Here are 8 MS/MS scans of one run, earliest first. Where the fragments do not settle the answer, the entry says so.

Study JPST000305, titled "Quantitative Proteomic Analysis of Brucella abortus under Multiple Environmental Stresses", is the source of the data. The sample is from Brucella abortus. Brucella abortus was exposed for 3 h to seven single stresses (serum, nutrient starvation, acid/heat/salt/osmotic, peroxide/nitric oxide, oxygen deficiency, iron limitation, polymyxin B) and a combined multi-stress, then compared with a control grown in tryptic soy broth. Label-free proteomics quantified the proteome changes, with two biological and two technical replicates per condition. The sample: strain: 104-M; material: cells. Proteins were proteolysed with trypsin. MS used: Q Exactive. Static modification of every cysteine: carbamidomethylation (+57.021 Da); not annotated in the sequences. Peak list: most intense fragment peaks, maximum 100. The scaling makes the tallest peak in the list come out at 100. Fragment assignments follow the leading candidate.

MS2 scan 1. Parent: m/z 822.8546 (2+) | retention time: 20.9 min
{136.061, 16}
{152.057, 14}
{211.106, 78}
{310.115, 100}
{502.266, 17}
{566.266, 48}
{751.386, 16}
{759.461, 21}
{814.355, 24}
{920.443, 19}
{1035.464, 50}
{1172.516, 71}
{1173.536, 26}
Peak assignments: 920.443: y7, 1035.464: y8 +D, 1172.516: y9 +H, 310.115: b3 +DGH, 814.355: p-NH3 2+
Peptide call: DGHYHDCTHVTFR [90%]
Monoisotopic mass: 1643.6899 Da | Share of listed intensity explained: 53%

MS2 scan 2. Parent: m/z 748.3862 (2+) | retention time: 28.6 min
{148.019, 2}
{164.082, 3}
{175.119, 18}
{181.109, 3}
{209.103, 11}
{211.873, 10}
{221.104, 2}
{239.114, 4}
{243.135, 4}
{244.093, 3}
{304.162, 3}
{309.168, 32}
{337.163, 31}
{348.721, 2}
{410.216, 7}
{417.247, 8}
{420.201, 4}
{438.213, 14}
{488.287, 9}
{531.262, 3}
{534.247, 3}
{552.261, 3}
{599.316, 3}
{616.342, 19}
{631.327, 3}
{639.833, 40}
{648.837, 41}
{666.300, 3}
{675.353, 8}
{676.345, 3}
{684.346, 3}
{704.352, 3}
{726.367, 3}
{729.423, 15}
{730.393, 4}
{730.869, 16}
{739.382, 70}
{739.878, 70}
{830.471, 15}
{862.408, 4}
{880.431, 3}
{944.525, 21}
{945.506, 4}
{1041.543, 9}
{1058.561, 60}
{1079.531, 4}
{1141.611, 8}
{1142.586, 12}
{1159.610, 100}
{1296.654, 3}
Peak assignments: 175.119: y1 +R, 304.162: y2 +E, 417.247: y3 +L, 488.287: y4 +A, 616.342: y5 +Q, 729.423: y6 +I, 830.471: y7 +T, 944.525: y8 +N, 1058.561: y9 +N, 1159.610: y10 +T, 1296.654: y11 +H, 648.837: y11 2+, 684.346: y12 2+ +A, 337.163: b4, 438.213: b5 +T, 552.261: b6 +N, 666.300: b7 +N, 880.431: b9 +TI, 1079.531: b11 +QA, 599.316: y5-NH3, 1041.543: y9-NH3, 1141.611: y10-H2O, 1142.586: y10-NH3, 639.833: y11-H2O 2+, 675.353: y12-H2O 2+, 704.352: y13-NH3 2+, 420.201: b5-H2O, 534.247: b6-H2O, 862.408: b9-H2O, 531.262: b11-H2O 2+, 309.168: a4, 410.216: a5, 739.382: p-H2O 2+, 739.878: p-NH3 2+, 181.109: AH-CO internal, 209.103: AH internal, 221.104: HT-H2O internal, 239.114: HT internal, 243.135: LE internal
Peptide call: AGAHTNNTIQALER [99%]
Monoisotopic mass: 1494.7539 Da | Share of listed intensity explained: 93%

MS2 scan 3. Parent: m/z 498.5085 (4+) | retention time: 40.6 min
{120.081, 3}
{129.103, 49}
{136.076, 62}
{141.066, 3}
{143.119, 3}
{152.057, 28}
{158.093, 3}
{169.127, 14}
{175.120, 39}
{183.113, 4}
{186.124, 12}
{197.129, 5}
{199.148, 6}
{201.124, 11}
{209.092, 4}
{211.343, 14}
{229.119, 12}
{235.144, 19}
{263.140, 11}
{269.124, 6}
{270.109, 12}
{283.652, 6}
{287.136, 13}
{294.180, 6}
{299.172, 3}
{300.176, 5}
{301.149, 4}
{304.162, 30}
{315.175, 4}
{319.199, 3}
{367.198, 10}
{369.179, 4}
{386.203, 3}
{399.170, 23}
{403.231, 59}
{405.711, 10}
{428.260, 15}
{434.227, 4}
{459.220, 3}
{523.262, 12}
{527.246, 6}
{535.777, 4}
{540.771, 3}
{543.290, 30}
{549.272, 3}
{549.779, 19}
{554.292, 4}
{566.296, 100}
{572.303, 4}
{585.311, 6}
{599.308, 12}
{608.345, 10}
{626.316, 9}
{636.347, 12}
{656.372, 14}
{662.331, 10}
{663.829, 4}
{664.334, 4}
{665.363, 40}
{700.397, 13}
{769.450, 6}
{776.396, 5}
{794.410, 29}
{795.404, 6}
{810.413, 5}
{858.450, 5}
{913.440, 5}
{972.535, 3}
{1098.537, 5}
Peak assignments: 175.120: y1 +R, 304.162: y2 +E, 403.231: y3 +V, 566.296: y4 +Y, 283.652: y4 2+, 665.363: y5 +V, 794.410: y6 +E, 186.124: b2 +GK, 301.149: b3 +D, 459.220: b5 +GT, 572.303: b6 +L, 700.397: b7 +K, 1098.537: b11, 549.779: b11 2+, 599.308: b12 2+ +V, 663.829: b13 2+ +E, 158.093: y1-NH3, 287.136: y2-NH3, 386.203: y3-NH3, 549.272: y4-NH3, 776.396: y6-H2O, 554.292: b6-H2O, 540.771: b11-H2O 2+, 201.124: EV-CO internal, 229.119: EV internal, 235.144: VY-CO internal, 263.140: VY internal, 270.109: PGD internal, 136.076: imm(Y), 664.334: b13 2+ isotope
Peptide call: GKDGTLKPGDEVEVYVER [99%]
Monoisotopic mass: 1990.0007 Da | Share of listed intensity explained: 60%

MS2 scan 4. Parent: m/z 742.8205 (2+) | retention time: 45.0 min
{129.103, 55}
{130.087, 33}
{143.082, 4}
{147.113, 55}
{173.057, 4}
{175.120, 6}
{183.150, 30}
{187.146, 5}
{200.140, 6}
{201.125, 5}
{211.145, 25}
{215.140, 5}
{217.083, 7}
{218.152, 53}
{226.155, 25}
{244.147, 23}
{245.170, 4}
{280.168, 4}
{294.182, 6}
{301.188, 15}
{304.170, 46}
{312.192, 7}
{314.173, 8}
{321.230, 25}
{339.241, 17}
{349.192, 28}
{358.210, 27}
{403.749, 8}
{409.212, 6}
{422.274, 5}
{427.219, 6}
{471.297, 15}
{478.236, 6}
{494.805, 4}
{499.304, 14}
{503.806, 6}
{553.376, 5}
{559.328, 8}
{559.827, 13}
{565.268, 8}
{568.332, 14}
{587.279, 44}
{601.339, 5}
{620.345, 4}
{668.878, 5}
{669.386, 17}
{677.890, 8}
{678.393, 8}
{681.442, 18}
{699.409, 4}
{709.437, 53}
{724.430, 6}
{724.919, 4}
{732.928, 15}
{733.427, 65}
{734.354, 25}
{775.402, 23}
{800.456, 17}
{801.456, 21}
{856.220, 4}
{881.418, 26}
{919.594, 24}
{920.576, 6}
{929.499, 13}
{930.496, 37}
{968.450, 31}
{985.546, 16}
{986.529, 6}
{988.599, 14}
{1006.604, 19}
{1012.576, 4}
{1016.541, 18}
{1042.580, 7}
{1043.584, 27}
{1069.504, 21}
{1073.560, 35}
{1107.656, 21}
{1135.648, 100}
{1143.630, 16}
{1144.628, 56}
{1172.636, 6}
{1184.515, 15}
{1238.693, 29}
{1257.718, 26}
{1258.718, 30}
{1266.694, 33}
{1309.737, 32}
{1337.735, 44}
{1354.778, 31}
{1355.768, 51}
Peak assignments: 175.120: y1 +R, 587.279: y5, 734.354: y6 +F, 881.418: y7 +F, 968.450: y8 +S, 1069.504: y9 +T, 1184.515: y10 +D, 173.057: b2 +GD
Peptide call: GDQDTSFFPADER [90%]
Monoisotopic mass: 1483.6216 Da | Share of listed intensity explained: 10%
Probable second peptide in the scan: KPLTIETVEIGGPK (2+), giving 147.113: y1, 226.155: b2, 301.188: y3, 339.241: b3, 358.210: y4, 471.297: y5, 553.376: b5, 699.409: y7, 800.456: y8, 929.499: y9, 1042.580: y10, 1143.630: y11

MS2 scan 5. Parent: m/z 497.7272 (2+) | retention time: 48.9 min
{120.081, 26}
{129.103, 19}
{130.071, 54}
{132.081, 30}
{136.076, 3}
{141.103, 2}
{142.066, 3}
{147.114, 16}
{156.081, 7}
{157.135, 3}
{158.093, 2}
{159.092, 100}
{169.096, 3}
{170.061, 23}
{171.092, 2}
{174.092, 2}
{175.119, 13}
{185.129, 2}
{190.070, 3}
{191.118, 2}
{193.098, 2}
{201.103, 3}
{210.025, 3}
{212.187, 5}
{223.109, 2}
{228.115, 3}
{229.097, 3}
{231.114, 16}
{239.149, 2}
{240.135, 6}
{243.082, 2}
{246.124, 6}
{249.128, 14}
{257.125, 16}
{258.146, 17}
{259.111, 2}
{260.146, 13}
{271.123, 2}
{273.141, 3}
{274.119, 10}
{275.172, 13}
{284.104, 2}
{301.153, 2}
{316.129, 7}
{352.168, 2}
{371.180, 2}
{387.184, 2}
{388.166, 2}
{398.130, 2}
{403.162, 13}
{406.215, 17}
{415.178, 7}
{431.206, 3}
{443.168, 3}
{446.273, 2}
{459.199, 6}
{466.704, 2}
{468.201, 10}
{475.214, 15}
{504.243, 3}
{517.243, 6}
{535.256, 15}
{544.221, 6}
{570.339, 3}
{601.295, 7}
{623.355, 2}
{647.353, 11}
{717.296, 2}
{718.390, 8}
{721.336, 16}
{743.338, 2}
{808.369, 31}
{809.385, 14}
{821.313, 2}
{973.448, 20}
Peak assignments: 147.114: y1 +K, 275.172: y2 +Q, 406.215: y3 +M, 535.256: y4 +E, 721.336: y5 +W, 808.369: y6 +S, 274.119: b2 +WS, 129.103: y1-H2O, 258.146: y2-NH3, 517.243: y4-H2O, 352.168: y5-H2O 2+, 246.124: a2, 403.162: SWE internal, 159.092: imm(W)
Peptide call: WSWEMQK [99%]
Monoisotopic mass: 993.4378 Da | Share of listed intensity explained: 40%

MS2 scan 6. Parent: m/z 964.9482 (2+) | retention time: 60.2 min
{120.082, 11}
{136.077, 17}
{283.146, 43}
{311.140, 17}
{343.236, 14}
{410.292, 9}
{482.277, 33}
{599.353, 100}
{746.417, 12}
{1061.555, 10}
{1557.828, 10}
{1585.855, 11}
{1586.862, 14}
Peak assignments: 599.353: y6, 746.417: y7 +F, 1061.555: y9 +WE, 311.140: b2 +YF, 283.146: a2, 120.082: imm(F), 136.077: imm(Y)
Peptide call: YFEADQNWEFPGGIQK [90%]
Monoisotopic mass: 1927.8741 Da | Share of listed intensity explained: 70%

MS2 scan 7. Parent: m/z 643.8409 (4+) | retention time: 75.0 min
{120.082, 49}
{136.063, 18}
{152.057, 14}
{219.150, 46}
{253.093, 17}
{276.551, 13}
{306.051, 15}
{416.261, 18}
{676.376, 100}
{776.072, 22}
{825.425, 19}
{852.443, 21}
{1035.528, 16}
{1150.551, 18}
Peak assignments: 416.261: y4, 676.376: y6 +PY, 1035.528: y9 +MLD, 1150.551: y10 +D, 776.072: y21 3+, 219.150: a2, 253.093: HD internal, 120.082: imm(F)
Peptide call: VFSGNRPSLTLIHDMLDPYALGR [60%]

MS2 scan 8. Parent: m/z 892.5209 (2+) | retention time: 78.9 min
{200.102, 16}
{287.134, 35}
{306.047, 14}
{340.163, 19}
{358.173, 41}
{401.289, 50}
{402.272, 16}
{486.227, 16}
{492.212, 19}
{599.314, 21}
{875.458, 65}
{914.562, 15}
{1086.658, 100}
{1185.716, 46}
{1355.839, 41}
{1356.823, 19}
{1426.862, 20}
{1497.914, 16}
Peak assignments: 402.272: y4, 914.562: y9, 1086.658: y11 +TA, 1185.716: y12 +V, 1355.839: y14 +GL, 1426.862: y15 +A, 1497.914: y16 +A, 287.134: b3 +SAQ, 358.173: b4 +A, 486.227: b6 +AG, 599.314: b7 +L, 340.163: b4-H2O, 200.102: AQ internal
Peptide call: SAQAAGLVTAIQSALAIAK [90%]
Monoisotopic mass: 1783.0203 Da | Share of listed intensity explained: 71%